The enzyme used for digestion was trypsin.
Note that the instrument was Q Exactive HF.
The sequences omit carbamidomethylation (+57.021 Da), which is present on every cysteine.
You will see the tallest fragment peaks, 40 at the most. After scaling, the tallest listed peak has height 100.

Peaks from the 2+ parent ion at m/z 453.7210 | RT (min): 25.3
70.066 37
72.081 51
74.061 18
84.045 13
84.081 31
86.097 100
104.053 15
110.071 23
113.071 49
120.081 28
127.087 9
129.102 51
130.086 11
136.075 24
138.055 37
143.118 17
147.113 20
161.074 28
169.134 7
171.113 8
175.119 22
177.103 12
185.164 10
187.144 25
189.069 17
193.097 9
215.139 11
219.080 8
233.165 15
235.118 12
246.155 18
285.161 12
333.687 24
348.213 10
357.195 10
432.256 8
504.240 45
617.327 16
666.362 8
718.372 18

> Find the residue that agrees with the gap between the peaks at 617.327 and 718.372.
The residue matching the gap of 101.045 is threonine (T), residue mass 101.048.

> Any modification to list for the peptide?
The answer is no.

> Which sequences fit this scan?
GMTIEEAR [0.98]

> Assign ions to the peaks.
y1 (175.12), y2 (246.16), y4 (504.24), y5 (617.33), y6 (718.37), b2 (189.07), a2 (161.07), immonium T (74.06), immonium E-H2O (84.05), immonium L/I (86.10), immonium M (104.05)

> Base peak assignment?
m/z 86.097 is due to immonium L/I, that is, the immonium ion of leucine or isoleucine.

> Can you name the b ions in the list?
b2.

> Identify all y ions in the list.
y1, y2, y4, y5 and y6.

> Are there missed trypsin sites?
There are none.